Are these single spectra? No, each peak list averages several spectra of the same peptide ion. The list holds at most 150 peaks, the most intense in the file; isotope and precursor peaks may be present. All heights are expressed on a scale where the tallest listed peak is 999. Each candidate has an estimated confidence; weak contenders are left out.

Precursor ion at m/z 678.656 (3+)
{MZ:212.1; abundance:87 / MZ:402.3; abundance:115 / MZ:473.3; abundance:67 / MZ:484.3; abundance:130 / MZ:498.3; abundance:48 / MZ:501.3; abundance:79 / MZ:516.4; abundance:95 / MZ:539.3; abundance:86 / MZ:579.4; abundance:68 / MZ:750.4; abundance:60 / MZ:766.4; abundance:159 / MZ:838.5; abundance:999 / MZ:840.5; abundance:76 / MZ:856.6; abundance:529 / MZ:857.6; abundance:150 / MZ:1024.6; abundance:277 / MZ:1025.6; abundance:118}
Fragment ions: 838.5: y8, 1024.6: y9, 766.4: b6, 484.3: y4, 1025.6: y9 isotope
Call: VQYFNNPM(+15.99)WPGEAHSLK [0.85]; else another sequence or form [0.15]
Chemical formula: C93H132N24O26S
Bonds covered: 4 of 16
Residues the ladder does not order: V1-N6, P7-M8, P10-A13, H14-K17

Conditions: The sample was prepared from Zea mays. Fragmentation was carried out by HCD. Fragment masses are of low resolution, good to about 0.5 m/z.